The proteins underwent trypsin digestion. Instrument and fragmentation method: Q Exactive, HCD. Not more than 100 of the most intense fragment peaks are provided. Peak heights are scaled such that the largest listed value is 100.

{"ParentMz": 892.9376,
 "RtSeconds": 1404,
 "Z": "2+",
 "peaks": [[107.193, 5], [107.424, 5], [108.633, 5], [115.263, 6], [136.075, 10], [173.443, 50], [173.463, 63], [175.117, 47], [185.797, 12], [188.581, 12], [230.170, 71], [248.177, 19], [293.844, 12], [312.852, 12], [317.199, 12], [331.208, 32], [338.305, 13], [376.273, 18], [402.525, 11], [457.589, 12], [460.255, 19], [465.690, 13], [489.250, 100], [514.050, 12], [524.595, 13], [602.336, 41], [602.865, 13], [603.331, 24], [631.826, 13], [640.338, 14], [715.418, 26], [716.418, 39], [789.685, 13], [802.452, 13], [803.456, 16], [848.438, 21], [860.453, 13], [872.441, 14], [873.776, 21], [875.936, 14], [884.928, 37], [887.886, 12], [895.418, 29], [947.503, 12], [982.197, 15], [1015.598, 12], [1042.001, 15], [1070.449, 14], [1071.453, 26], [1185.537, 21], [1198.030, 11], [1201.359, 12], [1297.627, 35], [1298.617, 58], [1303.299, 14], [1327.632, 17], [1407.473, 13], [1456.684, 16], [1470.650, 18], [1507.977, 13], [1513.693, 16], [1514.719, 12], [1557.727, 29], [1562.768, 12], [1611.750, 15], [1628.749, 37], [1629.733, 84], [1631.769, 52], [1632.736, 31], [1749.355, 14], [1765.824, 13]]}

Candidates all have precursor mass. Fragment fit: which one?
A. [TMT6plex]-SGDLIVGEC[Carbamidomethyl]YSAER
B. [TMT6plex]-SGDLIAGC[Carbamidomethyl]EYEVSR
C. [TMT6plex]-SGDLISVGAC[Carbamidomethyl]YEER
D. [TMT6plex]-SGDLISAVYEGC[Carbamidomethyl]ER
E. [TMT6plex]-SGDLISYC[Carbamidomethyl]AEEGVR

Best fit: E

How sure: 99%
Identified fragments: 136.075 is imm. Y | 175.117 is y1 | 230.170 is cleaved tag | 317.199 is b1 | 331.208 is y3 | 460.255 is y4 | 489.250 is b3 | 602.336 is b4 | 715.418 is b5 | 802.452 is b6 | 947.503 is b7-H2O | 1070.449 is y9